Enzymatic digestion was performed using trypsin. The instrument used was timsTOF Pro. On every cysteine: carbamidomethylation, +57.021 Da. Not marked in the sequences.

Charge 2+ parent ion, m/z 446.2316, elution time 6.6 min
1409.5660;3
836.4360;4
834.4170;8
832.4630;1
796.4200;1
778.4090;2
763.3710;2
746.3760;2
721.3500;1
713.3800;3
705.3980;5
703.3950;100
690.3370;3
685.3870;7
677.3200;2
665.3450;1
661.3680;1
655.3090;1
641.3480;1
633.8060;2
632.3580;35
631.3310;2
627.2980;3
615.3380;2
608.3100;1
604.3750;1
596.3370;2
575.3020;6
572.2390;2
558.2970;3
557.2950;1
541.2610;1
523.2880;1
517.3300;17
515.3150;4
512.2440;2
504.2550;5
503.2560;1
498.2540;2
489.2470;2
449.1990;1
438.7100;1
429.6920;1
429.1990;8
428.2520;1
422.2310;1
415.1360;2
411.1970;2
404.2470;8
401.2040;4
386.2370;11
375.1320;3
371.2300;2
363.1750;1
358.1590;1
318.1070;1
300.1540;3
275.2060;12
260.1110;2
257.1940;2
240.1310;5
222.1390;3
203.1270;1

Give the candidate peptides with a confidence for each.
GMADIEKK (confidence 99%)

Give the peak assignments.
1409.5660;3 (?)
836.4360;4 (?)
834.4170;8 (?)
832.4630;1 (?)
796.4200;1 (?)
778.4090;2 (?)
763.3710;2 (?)
746.3760;2 (?)
721.3500;1 (?)
713.3800;3 (?)
705.3980;5 (?)
703.3950;100 (y6+)
690.3370;3 (?)
685.3870;7 (y6-H2O+)
677.3200;2 (?)
665.3450;1 (?)
661.3680;1 (?)
655.3090;1 (?)
641.3480;1 (?)
633.8060;2 (?)
632.3580;35 (y5+)
631.3310;2 (?)
627.2980;3 (?)
615.3380;2 (y5-NH3+)
608.3100;1 (?)
604.3750;1 (?)
596.3370;2 (?)
575.3020;6 (?)
572.2390;2 (?)
558.2970;3 (?)
557.2950;1 (?)
541.2610;1 (?)
523.2880;1 (?)
517.3300;17 (y4+)
515.3150;4 (?)
512.2440;2 (?)
504.2550;5 (?)
503.2560;1 (?)
498.2540;2 (?)
489.2470;2 (?)
449.1990;1 (?)
438.7100;1 (?)
429.6920;1 (?)
429.1990;8 (int. ADIE)
428.2520;1 (?)
422.2310;1 (?)
415.1360;2 (?)
411.1970;2 (?)
404.2470;8 (y3+)
401.2040;4 (?)
386.2370;11 (y3-H2O+)
375.1320;3 (b4+)
371.2300;2 (int. IEK)
363.1750;1 (?)
358.1590;1 (int. DIE)
318.1070;1 (?)
300.1540;3 (int. ADI)
275.2060;12 (y2+)
260.1110;2 (?)
257.1940;2 (y2-H2O+)
240.1310;5 (?)
222.1390;3 (?)
203.1270;1 (?)

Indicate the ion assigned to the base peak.
m/z 703.3950: y6+, the last 6 residues (ADIEKK), charge 1+.

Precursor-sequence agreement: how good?
Error -5.0 ppm vs. calculated m/z 446.2339.

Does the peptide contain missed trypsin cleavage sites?
1 (after K7).

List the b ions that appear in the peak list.
b4.